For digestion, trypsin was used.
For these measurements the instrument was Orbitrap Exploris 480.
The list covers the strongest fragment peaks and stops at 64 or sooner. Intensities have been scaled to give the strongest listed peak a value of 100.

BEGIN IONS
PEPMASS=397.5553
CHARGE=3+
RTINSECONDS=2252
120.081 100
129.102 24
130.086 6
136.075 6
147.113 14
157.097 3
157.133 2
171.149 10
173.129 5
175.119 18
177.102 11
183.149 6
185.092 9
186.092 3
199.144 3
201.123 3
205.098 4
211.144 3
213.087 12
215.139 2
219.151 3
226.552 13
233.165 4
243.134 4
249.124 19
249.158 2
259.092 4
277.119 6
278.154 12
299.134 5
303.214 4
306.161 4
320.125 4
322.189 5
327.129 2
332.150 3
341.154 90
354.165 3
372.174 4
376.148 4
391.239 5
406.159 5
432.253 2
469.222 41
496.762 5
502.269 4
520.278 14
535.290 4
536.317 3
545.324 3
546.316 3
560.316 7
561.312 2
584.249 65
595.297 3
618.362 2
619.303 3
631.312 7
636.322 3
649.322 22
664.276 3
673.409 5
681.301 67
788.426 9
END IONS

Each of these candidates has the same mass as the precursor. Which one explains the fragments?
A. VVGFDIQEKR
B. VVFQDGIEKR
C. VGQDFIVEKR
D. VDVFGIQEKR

A.

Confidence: firm
Fragment annotation: 120.081 (imm. F), 175.119 (y1), 171.149 (a2), 788.426 (y6), 560.316 (y4), 496.762 (y8++), 303.214 (y2), 320.125 (internal GFD), 199.144 (b2), 432.253 (y3)